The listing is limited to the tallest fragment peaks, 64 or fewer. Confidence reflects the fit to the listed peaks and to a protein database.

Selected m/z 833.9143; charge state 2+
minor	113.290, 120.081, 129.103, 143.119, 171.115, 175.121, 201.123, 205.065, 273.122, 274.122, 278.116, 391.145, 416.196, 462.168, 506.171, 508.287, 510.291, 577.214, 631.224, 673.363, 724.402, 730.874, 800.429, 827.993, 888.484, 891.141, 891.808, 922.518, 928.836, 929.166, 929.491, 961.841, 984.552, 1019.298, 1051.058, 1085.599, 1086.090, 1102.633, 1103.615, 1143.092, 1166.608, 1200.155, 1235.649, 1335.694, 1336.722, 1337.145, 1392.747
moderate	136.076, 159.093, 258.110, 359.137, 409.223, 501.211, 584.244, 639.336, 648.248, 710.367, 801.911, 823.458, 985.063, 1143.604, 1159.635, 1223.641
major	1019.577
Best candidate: AADWGM[Oxidation]PVLAMVYAR
Estimated probability: 0.99
Elemental formula: C75H115N19O20S2
Calculated mass: 1665.8007 Da
Mass error: +8.0 ppm
Backbone bonds with an ion: 11 of 14
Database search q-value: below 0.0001
From protein: 2-amino-3,7-dideoxy-D-threo-hept-6-ulosonate synthase (C3Y92_17720, A0A4P6HNZ3)
Neutral mass: 1665.814 Da
Residues whose order the peaks leave open: A1-D3, Y13-A14
Peak annotations: 175.121 (y1+), 409.223 (y3+), 508.287 (y4+), 639.336 (y5+), 710.367 (y6+), 823.458 (y7+), 922.518 (y8+), 1019.577 (y9+), 510.291 (y9++), 1166.608 (y10+), 1223.641 (y11+), 258.110 (b3+), 501.211 (b5+), 648.248 (b6+), 1159.635 (y11-CH4SO+), 801.911 (prec-CH4SO++), 205.065 (internal-GM[Oxidation]), 359.137 (internal-DWG), 391.145 (internal-WGM[Oxidation]), 506.171 (internal-DWGM[Oxidation]), 136.076 (Imm-Y), 159.093 (Imm-W)

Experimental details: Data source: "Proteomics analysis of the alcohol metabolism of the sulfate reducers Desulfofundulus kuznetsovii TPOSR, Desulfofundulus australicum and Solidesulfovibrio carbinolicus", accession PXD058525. Sample conditions: material: cells; genotype: wild type; treatment: electron donor: ethanol; dose: 20 mM; medium: sulfate basal medium with cobalt and vitamin B12; time: mid-exponential phase. The protein sample was treated with trypsin for digestion. Fragmentation: HCD; instrument: Orbitrap Exploris 480.